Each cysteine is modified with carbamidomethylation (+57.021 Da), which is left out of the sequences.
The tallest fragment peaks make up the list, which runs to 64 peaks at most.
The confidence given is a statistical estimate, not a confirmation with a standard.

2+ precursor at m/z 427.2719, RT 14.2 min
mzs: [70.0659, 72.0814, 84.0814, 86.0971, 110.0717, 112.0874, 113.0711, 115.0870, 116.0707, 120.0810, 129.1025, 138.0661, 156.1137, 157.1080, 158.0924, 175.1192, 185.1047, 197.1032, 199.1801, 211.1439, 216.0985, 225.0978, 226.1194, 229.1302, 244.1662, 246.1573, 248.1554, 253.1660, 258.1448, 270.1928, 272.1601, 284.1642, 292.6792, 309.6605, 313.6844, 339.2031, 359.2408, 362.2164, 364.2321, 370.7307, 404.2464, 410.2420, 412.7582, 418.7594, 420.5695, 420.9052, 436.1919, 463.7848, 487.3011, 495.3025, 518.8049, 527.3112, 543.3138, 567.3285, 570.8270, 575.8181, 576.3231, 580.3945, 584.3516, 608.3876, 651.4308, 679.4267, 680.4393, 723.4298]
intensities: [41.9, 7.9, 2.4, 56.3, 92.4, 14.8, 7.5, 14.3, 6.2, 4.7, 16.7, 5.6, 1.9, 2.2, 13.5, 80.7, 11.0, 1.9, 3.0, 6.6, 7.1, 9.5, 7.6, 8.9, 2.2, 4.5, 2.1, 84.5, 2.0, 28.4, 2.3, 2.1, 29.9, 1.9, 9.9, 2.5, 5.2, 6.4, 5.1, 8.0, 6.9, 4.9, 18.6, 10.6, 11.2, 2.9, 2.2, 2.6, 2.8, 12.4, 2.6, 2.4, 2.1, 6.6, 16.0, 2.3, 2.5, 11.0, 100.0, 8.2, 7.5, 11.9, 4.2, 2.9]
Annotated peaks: 175.1192: y1 | 246.1573: y2 | 359.2408: y3 | 487.3011: y4 | 584.3516: y5 | 292.6792: y5++ | 370.7307: y6++ | 270.1928: b2 | 495.3025: b4 | 248.1554: b4++ | 608.3876: b5 | 679.4267: b6 | 157.1080: y1-H2O | 158.0924: y1-NH3 | 229.1302: y2-NH3 | 567.3285: y5-NH3 | 284.1642: y5-NH3++ | 723.4298: y6-NH3 | 362.2164: y6-NH3++ | 253.1660: b2-NH3 | 580.3945: a5 | 651.4308: a6 | 418.7594: precursor-NH3++ | 226.1194: int. PQ | 339.2031: int. PQI | 410.2420: int. PQIA | 70.0659: immonium P | 86.0971: immonium L/I | 112.0874: immonium R-NH3
Interpretation: IRPQIAR
Confidence: 0.65
Alternative assignments: LRPQLAR [0.35]
These differ only by I and L, which have the same mass.
Measured neutral mass: 852.529 Da

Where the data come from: Source organism: Frankia alni ACN14a. Recorded for this sample: strain: ACN14a. The protease here was trypsin. The data come from Q Exactive.